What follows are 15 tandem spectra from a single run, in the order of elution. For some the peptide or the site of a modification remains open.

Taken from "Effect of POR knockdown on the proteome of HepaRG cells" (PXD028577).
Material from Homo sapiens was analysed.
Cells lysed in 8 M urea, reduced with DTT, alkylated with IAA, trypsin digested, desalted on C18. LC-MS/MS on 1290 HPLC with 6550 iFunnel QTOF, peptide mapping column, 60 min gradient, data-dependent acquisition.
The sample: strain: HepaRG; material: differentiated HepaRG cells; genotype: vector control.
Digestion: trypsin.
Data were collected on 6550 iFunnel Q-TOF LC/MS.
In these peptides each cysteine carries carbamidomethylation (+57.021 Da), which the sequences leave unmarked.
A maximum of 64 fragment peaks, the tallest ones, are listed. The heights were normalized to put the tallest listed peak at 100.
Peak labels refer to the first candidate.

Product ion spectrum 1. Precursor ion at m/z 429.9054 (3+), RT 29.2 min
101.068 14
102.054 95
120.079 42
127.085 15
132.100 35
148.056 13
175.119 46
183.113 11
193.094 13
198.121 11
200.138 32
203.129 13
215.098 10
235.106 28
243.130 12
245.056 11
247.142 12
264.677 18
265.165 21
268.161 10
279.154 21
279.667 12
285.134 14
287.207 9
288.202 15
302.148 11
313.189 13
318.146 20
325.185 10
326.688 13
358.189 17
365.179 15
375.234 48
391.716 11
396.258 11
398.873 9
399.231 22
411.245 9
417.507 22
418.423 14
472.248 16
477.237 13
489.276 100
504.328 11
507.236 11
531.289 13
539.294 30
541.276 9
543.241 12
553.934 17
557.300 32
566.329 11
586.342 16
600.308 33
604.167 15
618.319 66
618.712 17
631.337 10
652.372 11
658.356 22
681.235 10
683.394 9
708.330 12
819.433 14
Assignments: 102.054 -> imm. E; 175.119 -> y(1); 279.154 -> b(5)++; 288.202 -> y(2); 326.688 -> b(6)-H2O++; 375.234 -> y(3); 399.231 -> b(3); 472.248 -> y(4)-NH3; 489.276 -> y(4); 539.294 -> b(5)-H2O; 557.300 -> b(5); 600.308 -> y(5)-H2O; 618.319 -> y(5); 652.372 -> b(6)-H2O
Suggested sequence: [Carbamyl]-NLKASLENSLR (confidence 0.75); or NLK[Carbamyl]ASLENSLR (confidence 0.10)
These differ only in where the modification sits.

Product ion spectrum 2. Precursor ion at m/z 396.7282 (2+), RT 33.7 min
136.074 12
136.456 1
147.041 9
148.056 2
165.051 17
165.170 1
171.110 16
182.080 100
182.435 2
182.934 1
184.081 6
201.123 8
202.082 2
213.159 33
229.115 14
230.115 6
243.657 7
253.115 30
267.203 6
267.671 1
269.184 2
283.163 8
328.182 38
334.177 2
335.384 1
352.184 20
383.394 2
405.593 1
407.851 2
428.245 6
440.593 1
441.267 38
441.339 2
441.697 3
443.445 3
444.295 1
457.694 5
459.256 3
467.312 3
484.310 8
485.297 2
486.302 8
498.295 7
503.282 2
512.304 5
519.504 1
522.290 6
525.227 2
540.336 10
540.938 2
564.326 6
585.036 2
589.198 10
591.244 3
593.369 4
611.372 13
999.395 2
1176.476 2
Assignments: 136.074 -> imm. Y; 171.110 -> VA internal; 182.080 -> y(1); 201.123 -> a(2); 213.159 -> IV internal; 229.115 -> b(2); 253.115 -> y(2); 328.182 -> b(3); 352.184 -> y(3); 441.267 -> b(4); 540.336 -> b(5); 611.372 -> b(6)
Suggested sequence: DIVLVAY (confidence 0.95)

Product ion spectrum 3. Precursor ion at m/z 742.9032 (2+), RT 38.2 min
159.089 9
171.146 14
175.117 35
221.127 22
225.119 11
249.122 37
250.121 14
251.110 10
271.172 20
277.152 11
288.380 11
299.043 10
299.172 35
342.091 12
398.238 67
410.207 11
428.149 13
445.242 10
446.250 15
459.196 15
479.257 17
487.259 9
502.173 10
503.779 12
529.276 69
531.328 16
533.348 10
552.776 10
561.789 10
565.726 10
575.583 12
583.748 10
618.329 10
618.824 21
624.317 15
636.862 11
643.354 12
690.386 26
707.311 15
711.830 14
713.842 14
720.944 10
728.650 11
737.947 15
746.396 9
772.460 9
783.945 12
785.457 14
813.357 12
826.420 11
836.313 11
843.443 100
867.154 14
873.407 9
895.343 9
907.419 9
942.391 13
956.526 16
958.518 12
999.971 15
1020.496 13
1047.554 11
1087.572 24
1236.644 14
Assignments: 175.117 -> y(1); 271.172 -> a(3); 299.172 -> b(3); 398.238 -> b(4); 529.276 -> b(5); 643.354 -> y(11)++; 746.396 -> y(6); 826.420 -> y(7)-NH3; 843.443 -> y(7); 956.526 -> y(8); 1087.572 -> y(9)
Suggested sequence: [Carbamyl]-GVVVMIPSYALHR (confidence 0.90)

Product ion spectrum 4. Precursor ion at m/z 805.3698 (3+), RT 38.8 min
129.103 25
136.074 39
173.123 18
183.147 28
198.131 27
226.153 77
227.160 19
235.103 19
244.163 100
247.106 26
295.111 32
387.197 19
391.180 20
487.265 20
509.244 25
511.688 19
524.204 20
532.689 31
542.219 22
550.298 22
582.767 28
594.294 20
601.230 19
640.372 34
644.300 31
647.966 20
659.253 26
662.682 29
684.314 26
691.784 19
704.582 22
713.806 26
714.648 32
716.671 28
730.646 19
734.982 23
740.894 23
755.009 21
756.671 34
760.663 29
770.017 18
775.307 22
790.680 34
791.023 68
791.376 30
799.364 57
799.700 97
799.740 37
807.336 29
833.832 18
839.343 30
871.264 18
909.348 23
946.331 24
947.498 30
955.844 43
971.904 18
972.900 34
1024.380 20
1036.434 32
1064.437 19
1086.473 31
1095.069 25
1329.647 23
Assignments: no ion series assigned
Suggested sequence: not identified

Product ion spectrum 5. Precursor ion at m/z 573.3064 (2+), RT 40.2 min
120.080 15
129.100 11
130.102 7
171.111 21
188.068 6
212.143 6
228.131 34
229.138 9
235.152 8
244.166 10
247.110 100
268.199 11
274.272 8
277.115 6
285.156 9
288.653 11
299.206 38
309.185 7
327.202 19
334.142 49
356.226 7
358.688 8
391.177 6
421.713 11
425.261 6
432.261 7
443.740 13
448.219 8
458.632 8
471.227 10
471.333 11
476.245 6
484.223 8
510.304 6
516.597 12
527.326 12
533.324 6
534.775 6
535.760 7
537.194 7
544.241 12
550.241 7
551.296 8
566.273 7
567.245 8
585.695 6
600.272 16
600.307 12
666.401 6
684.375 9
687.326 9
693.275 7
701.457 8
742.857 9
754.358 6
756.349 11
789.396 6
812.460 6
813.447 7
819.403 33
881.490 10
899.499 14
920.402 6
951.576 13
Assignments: 120.080 -> imm. F; 171.111 -> b(2); 228.131 -> b(3); 247.110 -> y(2); 299.206 -> a(4); 327.202 -> b(4); 334.142 -> y(3); 812.460 -> b(9); 819.403 -> y(8); 881.490 -> b(10)-H2O; 899.499 -> b(10)
Suggested sequence: AVGVPALGFSPM (confidence 0.60)

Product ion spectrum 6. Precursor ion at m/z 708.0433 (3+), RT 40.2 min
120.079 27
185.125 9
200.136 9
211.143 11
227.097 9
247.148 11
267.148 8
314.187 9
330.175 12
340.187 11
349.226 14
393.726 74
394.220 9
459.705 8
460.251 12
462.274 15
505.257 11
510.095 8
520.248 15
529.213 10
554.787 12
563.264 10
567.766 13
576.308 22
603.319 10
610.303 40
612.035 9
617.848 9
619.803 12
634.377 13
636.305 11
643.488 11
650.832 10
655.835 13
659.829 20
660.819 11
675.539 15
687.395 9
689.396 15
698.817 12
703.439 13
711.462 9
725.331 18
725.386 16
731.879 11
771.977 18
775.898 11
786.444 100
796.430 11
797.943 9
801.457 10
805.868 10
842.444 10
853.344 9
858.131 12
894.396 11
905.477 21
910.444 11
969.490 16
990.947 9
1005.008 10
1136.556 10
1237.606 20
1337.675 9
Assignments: 120.079 -> imm. F; 185.125 -> b(2); 393.726 -> y(7)++; 460.251 -> b(4); 576.308 -> y(5); 689.396 -> y(6); 731.879 -> y(13)++; 786.444 -> y(7); 905.477 -> y(16)++; 969.490 -> y(17)++; 1005.008 -> y(18)++; 1136.556 -> b(10); 1237.606 -> b(11)
Suggested sequence: IAQFLSDIPETVPLSTVNR, carrying a sodium ion in place of a proton (+21.982 Da) at an undetermined site (confidence 0.90)

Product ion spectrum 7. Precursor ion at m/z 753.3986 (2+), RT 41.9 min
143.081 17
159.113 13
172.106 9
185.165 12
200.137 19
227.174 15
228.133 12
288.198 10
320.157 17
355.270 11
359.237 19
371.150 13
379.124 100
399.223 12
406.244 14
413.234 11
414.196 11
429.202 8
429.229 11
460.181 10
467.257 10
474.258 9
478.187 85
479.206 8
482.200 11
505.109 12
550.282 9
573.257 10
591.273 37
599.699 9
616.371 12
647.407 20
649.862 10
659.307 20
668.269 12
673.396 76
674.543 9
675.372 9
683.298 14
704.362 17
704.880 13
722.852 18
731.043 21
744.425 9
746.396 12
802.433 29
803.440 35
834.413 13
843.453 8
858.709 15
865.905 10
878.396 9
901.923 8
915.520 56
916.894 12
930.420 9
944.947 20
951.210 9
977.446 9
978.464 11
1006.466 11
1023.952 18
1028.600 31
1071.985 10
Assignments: 227.174 -> LL internal; 288.198 -> y(2); 320.157 -> YGV internal; 359.237 -> y(3); 379.124 -> b(3); 413.234 -> LLEG internal; 460.181 -> b(4)-H2O; 478.187 -> b(4); 573.257 -> b(5)-H2O; 591.273 -> b(5); 616.371 -> y(6); 673.396 -> y(7); 704.362 -> b(6); 802.433 -> y(8); 915.520 -> y(9); 977.446 -> b(9); 1028.600 -> y(10)
Suggested sequence: [Carbamyl]-DYGVLLEGSGLALR (confidence 0.80)

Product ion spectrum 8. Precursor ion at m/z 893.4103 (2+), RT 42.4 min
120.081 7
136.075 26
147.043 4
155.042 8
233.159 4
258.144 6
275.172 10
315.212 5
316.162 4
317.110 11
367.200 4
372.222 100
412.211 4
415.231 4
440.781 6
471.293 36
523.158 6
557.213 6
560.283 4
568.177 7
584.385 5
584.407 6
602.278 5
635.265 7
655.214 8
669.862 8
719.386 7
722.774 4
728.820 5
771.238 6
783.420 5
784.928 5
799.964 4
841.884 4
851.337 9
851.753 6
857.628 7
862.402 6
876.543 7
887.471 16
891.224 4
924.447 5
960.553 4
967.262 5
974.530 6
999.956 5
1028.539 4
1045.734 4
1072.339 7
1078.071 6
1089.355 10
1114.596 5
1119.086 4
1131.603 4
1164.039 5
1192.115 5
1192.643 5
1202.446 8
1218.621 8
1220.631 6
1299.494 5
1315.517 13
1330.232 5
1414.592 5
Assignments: 120.081 -> imm. F; 136.075 -> imm. Y; 258.144 -> y(2)-NH3; 275.172 -> y(2); 372.222 -> y(3); 471.293 -> y(4); 568.177 -> b(4); 584.385 -> y(5); 655.214 -> b(5); 1072.339 -> b(9)-NH3; 1089.355 -> b(9); 1114.596 -> y(10)-NH3; 1131.603 -> y(10); 1202.446 -> b(10); 1218.621 -> y(11); 1315.517 -> b(11); 1414.592 -> b(12)
Suggested sequence: CFYN[Ammonia-loss]SDGDFLIVPQK (confidence 0.70)

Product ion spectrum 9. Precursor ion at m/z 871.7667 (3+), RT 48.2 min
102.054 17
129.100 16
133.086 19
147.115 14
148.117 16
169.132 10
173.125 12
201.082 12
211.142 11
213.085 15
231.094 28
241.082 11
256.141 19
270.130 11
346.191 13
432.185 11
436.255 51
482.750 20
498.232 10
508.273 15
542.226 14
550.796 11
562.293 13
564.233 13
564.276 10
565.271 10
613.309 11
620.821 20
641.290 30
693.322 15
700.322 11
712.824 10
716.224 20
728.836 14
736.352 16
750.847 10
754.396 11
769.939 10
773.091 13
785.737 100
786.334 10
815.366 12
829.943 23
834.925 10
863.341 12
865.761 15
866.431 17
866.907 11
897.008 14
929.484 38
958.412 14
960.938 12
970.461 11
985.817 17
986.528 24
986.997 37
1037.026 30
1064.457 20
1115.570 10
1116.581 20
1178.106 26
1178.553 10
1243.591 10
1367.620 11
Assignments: 102.054 -> a(1); 147.115 -> y(1); 231.094 -> a(2); 241.082 -> b(2)-H2O; 436.255 -> y(8)++; 542.226 -> b(4); 562.293 -> y(5); 641.290 -> b(5); 785.737 -> y(21)+++; 865.761 -> precursor-H2O+++; 986.528 -> y(9); 986.997 -> y(18)++; 1115.570 -> y(10); 1178.106 -> y(21)++; 1367.620 -> b(12)-H2O
Suggested sequence: EEPWVDPNSPVLLEDPVLCALAK plus a sodium ion in place of a proton (+21.982 Da), site not determined (confidence 0.40)

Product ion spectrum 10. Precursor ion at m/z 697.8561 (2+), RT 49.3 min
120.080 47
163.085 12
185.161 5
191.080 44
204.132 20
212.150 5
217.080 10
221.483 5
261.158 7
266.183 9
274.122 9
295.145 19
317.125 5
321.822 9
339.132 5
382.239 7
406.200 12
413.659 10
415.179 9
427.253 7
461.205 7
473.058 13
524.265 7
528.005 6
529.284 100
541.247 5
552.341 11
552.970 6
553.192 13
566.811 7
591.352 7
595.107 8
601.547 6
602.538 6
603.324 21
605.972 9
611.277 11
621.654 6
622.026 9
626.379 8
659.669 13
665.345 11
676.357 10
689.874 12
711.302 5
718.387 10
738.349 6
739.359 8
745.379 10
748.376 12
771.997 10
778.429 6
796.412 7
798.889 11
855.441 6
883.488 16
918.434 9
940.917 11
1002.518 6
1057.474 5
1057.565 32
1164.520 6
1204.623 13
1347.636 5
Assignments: no ion series assigned
Suggested sequence: no reliable match

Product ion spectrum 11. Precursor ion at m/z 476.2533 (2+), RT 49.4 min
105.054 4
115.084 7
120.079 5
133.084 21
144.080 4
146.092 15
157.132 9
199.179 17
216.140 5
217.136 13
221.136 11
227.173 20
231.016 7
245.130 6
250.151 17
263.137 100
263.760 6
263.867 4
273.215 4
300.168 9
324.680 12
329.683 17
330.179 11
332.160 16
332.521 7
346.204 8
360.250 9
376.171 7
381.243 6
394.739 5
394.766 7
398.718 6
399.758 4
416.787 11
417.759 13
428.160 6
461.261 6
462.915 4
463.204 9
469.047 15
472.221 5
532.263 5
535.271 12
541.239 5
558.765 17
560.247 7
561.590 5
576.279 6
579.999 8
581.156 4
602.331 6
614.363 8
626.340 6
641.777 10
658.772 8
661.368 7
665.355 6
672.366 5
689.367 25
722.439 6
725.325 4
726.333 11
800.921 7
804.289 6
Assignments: no ion series assigned
Suggested sequence: no reliable match

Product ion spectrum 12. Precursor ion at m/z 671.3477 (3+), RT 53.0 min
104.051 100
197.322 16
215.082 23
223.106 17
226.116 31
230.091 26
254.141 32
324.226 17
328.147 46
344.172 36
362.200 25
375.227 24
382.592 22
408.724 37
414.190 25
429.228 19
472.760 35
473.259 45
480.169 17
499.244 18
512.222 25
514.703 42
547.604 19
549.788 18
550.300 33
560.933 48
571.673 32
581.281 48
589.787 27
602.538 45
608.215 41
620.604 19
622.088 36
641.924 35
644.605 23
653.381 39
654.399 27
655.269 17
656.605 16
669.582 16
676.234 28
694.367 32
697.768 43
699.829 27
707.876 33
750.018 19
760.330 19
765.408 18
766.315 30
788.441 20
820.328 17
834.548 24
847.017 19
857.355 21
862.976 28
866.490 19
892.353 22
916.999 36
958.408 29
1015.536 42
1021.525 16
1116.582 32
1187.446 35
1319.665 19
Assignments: 104.051 -> imm. M; 324.226 -> b(3); 344.172 -> y(2)-NH3; 499.244 -> y(8)++; 581.281 -> y(4); 589.787 -> y(10)-H2O++; 653.381 -> b(6); 694.367 -> y(5); 765.408 -> y(6); 1015.536 -> b(9); 1116.582 -> b(10)
Suggested sequence: PLLTDLYQATMALGYWR (confidence 0.85)

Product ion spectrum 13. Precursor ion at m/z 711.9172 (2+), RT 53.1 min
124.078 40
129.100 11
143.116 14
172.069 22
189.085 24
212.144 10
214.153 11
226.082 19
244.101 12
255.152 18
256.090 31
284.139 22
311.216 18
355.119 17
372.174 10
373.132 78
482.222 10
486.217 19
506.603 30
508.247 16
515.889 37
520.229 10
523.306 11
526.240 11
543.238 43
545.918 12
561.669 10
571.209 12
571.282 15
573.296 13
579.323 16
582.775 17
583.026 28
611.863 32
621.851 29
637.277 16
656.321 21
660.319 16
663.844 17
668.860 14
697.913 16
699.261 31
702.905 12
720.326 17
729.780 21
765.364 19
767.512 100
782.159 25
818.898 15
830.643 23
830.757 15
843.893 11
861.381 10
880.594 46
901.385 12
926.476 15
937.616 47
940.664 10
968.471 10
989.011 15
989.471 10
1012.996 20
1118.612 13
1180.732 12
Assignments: 226.082 -> b(2)-H2O; 372.174 -> EEL internal; 373.132 -> b(3); 486.217 -> b(4); 543.238 -> b(5); 656.321 -> b(6); 702.905 -> precursor-H2O++; 767.512 -> y(7); 880.594 -> y(8); 937.616 -> y(9)
Suggested sequence: [Carbamyl]-AEELGLPILGVLR (confidence 0.40)

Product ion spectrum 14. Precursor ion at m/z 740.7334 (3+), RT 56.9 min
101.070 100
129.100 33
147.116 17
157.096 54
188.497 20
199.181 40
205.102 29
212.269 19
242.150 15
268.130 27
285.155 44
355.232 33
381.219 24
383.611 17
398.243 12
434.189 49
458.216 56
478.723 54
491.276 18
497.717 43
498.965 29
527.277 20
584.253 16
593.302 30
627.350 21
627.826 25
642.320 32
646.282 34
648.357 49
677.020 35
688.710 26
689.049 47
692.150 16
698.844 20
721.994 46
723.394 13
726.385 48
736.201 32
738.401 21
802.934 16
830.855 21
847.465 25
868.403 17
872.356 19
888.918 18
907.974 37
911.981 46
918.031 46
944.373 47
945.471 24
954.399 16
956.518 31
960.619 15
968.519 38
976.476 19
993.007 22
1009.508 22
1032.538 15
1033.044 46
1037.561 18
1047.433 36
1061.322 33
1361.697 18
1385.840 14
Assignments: 101.070 -> imm. Q; 147.116 -> y(1); 157.096 -> b(1); 268.130 -> b(2)-NH3; 285.155 -> b(2); 381.219 -> b(3)-NH3; 398.243 -> b(3); 527.277 -> b(4); 723.394 -> y(12)-H2O++; 847.465 -> y(14)++; 911.981 -> y(15)++; 968.519 -> y(16)++; 1032.538 -> y(17)++; 1037.561 -> y(8)
Suggested sequence: [Carbamyl]-LQLETEIEALKEELLFMK (confidence 0.40)

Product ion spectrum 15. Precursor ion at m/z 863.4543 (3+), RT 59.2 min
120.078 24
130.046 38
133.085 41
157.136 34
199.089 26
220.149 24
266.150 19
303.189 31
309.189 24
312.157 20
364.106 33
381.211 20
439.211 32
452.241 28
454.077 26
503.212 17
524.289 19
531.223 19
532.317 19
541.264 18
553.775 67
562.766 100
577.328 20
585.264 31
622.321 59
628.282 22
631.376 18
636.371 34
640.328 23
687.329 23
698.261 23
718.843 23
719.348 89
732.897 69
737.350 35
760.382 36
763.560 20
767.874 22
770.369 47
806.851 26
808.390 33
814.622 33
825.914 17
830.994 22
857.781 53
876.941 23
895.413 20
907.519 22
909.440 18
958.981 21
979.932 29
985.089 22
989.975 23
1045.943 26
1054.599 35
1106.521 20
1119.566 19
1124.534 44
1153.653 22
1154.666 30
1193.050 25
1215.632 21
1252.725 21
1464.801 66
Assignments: 120.078 -> imm. F; 381.211 -> y(3); 439.211 -> b(9)-H2O++; 452.241 -> y(4); 553.775 -> b(11)-H2O++; 562.766 -> b(11)++; 577.328 -> y(11)++; 622.321 -> b(6); 636.371 -> y(6); 719.348 -> b(7)-H2O; 732.897 -> y(14)++; 737.350 -> b(7); 767.874 -> b(15)++; 808.390 -> b(8); 857.781 -> precursor-NH3+++; 876.941 -> b(17)++; 895.413 -> b(9); 907.519 -> y(9); 1054.599 -> y(10); 1106.521 -> b(11)-H2O; 1119.566 -> y(22)++; 1124.534 -> b(11); 1153.653 -> y(11); 1154.666 -> y(11) iso1; 1252.725 -> y(12); 1464.801 -> y(14)
Suggested sequence: [Carbamyl]-GIHSAIDASQTPDVVFASILAAFSK (confidence 0.60)